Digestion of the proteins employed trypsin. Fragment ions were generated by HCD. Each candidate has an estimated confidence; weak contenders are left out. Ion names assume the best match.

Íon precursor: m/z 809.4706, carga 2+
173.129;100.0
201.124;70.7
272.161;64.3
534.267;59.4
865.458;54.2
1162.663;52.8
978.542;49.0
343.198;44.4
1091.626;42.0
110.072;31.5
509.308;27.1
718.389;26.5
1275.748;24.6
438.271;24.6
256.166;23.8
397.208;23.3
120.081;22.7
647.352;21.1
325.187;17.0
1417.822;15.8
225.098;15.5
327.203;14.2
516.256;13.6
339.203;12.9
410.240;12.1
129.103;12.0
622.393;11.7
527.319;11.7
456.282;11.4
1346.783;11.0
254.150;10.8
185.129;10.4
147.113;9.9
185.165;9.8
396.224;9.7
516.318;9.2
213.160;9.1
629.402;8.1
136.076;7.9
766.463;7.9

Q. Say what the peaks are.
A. a(2) (173.129) | b(2) (201.124) | b(3) (272.161) | y(4) (534.267) | y(7) (865.458) | y(10) (1162.663) | y(8) (978.542) | b(4) (343.198) | y(9) (1091.626) | Imm-H (110.072) | b(6)-H2O (509.308) | y(6) (718.389) | y(11) (1275.748) | b(5)-H2O (438.271) | int AAL (256.166) | y(3) (397.208) | Imm-F (120.081) | y(5) (647.352) | b(4)-H2O (325.187) | y(13) (1417.822) | int HS (225.098) | int AALA (327.203) | y(4)-H2O (516.256) | y(1)-H2O (129.103) | b(7)-H2O (622.393) | b(6) (527.319) | b(5) (456.282) | y(12) (1346.783) | b(3)-H2O (254.150) | int AL (185.129) | y(1) (147.113) | Imm-Y (136.076)

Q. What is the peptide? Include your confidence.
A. TVAALALLFAIHSYK
Estimated confidence: 0.99

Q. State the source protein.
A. Structural maintenance of chromosomes protein 1A (SMC1A, Q14683), residues 1134 to 1148.

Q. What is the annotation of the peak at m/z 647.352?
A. m/z: 647.352 | Ion: y(5) | Description: the last 5 residues (IHSYK), charge 1+

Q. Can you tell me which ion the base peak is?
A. Ion: a(2). m/z: 173.129. Corresponds to the first 2 residues (TV), charge 1+, minus CO.